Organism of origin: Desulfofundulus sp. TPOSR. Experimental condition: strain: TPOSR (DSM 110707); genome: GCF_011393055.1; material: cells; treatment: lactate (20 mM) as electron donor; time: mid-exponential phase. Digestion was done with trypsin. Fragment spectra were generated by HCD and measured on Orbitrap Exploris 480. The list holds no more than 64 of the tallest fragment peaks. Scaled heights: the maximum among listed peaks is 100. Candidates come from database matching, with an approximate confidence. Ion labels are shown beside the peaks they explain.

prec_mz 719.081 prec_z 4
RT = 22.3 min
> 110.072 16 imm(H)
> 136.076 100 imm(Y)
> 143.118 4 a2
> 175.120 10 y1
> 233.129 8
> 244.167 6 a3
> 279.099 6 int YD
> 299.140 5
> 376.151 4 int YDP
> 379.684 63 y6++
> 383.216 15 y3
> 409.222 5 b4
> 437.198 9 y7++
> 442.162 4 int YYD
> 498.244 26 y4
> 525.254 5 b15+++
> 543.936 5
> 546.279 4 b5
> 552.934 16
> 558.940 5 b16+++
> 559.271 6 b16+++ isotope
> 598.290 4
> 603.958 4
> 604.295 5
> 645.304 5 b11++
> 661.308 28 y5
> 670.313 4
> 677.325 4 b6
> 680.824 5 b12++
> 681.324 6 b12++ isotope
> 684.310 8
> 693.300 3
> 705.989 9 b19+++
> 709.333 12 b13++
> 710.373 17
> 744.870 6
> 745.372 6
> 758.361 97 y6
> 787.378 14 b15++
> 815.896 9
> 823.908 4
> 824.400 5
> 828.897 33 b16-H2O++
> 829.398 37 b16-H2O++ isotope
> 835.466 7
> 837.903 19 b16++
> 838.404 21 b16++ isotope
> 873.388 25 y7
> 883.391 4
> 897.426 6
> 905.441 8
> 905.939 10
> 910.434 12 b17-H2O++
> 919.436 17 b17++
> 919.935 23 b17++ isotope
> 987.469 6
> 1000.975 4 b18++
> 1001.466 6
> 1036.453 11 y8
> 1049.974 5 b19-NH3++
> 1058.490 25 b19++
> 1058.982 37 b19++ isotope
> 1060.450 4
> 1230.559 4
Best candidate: GLTHHMFGRDHAGVGTYYDPYDAHR (almost certain)
Mods: none
Molecular formula: C127H177N39O37S
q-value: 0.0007
Source protein: sulfate adenylyltransferase (SAMN02745219_03055, A0A1M6L4S9)
Residues: 291-315
Neutral mass: 2872.295 Da
Cleavage: one end was not made by the enzyme
Stretches of unproven order: G1-H4, F7-H11, V14-G15, A23-H24